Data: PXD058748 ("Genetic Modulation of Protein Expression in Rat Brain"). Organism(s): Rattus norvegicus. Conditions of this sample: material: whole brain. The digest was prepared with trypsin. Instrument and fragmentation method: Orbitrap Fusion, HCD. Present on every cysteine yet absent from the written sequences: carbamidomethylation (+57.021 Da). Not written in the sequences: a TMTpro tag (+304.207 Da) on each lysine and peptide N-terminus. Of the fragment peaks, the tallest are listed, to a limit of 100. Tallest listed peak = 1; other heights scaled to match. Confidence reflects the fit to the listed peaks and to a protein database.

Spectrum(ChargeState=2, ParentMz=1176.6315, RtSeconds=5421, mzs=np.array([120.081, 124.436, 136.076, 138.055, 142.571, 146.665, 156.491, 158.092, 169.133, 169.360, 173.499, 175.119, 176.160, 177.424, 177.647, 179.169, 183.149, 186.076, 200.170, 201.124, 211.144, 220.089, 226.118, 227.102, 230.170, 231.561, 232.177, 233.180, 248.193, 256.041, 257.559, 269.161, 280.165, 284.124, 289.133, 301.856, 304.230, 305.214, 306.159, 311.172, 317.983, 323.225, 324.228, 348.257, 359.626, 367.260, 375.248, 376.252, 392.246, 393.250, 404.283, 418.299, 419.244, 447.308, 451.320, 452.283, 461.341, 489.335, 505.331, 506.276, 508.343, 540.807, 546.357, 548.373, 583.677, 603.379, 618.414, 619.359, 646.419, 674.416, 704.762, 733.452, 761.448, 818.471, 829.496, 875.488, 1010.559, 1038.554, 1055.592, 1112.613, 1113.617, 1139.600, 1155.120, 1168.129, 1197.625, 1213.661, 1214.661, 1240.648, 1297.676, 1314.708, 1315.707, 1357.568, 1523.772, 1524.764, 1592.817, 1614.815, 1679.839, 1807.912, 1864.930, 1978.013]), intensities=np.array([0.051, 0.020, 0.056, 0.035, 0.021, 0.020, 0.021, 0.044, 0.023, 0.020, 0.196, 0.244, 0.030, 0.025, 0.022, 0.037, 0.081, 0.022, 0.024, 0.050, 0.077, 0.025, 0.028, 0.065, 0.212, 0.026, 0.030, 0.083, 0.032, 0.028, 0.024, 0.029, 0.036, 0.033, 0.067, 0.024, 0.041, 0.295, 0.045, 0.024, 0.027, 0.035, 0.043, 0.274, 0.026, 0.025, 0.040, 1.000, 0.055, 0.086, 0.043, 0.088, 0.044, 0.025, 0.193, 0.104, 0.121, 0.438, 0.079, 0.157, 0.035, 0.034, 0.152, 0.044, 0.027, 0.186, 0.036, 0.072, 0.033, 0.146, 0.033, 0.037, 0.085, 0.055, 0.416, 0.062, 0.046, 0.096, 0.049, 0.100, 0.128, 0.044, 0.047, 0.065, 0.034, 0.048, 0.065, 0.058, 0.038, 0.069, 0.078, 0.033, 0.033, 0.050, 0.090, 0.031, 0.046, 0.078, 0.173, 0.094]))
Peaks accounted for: 175.12 (y1), 306.16 (y2), 419.24 (y3), 506.28 (y4), 619.36 (y5), 829.50 (y7), 1055.59 (y9), 1112.61 (y10), 1213.66 (y11), 1314.71 (y12), 376.25 (b1), 489.34 (b2), 546.36 (b3), 603.38 (b4), 674.42 (b5), 761.45 (b6), 818.47 (b7), 875.49 (b8), 1038.55 (b9), 1139.60 (b10), 1240.65 (b11), 1297.68 (b12), 1523.77 (b14), 158.09 (y1-NH3), 289.13 (y2-NH3), 348.26 (a1), 461.34 (a2), 646.42 (a5), 733.45 (a6), 1010.56 (a9), 1168.13 (precursor-NH3(2+)), 183.15 (int PL-CO), 201.12 (int IS), 211.14 (int PL), 227.10 (int PE), 284.12 (int GPE), 324.23 (int PLI), 136.08 (imm Y), 305.21 (intact tag), 1113.62 (y10 M+1), 1214.66 (y11 M+1), 1315.71 (y12 M+1), 1524.76 (b14 M+1)
Assignment: ALGGASGGYTTGPEPLISLMR
Match confidence: confident, 99%
Runners-up: none
Modifications: only the fixed ones
Formula: C97[13C]7H171N25[15N]2O32S
Calculated monoisotopic mass: 2351.2480 Da
Precursor mass error: +0.2 ppm
Intensity explained: 65%
Bonds covered: 18 of 20
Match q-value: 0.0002
Protein: Glycine C-acetyltransferase (Gcat, A0A0G2K2Q2)
Organism: Rattus norvegicus
Precursor neutral mass: 2351.248 Da
Stretches of unproven order: P13-E14, P15-L16